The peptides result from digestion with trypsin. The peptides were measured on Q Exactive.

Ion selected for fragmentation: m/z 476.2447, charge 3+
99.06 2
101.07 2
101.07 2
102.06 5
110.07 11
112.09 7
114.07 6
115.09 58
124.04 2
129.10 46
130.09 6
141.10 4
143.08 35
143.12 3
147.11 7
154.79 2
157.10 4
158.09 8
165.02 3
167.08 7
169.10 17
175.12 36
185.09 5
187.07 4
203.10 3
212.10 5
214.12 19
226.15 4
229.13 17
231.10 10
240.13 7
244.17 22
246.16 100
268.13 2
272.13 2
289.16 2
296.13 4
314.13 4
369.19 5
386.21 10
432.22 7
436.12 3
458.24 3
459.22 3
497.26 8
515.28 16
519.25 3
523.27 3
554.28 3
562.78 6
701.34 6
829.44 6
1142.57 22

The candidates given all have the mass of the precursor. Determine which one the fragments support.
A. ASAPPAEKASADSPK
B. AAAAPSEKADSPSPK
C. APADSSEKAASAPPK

B, which is AAAAPSEKADSPSPK.

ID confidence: secure, 99%
What each peak is: y1 147.11, y2 244.17, y5 515.28, y7 701.34, y8 829.44, y10++ 523.27, y11 1142.57, b2 143.08, b3 214.12, y1-H2O 129.10, y1-NH3 130.09, y2-H2O 226.15, y3-H2O++ 157.10, y11-H2O++ 562.78, a2 115.09, int(AAP) 240.13, int(PSE-H2O) 296.13, int(PSE) 314.13, imm. E 102.06